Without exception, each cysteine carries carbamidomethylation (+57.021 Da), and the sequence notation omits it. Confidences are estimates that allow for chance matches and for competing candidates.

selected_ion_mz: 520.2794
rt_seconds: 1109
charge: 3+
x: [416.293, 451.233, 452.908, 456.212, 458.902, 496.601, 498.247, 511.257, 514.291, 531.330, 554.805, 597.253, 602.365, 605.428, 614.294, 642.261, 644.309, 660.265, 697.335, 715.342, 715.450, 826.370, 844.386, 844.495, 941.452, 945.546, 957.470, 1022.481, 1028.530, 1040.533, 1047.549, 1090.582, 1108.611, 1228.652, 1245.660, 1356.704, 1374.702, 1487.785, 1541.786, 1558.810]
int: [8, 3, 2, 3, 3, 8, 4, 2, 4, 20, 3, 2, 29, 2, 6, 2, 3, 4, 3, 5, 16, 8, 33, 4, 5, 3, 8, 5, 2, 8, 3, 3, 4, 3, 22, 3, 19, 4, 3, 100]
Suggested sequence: ALEHYTELADLKR (almost certain, 99%)
Modifications: none
Formula: C69H111N19O22
Calculated monoisotopic mass: 1557.8151 Da
Precursor mass error: +0.8 ppm
Explained intensity: 58%
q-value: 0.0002
Precursor neutral mass: 1557.816 Da
Order not shown by the fragments: L11-R13
Fragment assignments:
416.293,y3
531.330,y4
602.365,y5
715.450,y6
844.495,y7
945.546,y8
1108.611,y9
554.805,y9^2
1245.660,y10
1374.702,y11
1487.785,y12
496.601,y12^3
451.233,b4
614.294,b5
715.342,b6
844.386,b7
957.470,b8
514.291,y4-NH3
1090.582,y9-H2O
1228.652,y10-NH3
1356.704,y11-H2O
697.335,b6-H2O
826.370,b7-H2O

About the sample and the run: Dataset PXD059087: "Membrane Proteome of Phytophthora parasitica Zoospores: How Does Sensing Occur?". Biological source: Phytophthora nicotianae. The sample: material: zoospore flagella membrane fraction; time: zoospore stage; medium: V8 liquid medium, then 2% water agar for 7 days, zoospores released in water; extract: membrane-enriched (Mem-PER), SDS-PAGE gel band in-gel tryptic digest. The sample was digested using trypsin. Mass spectrometer: timsTOF Pro.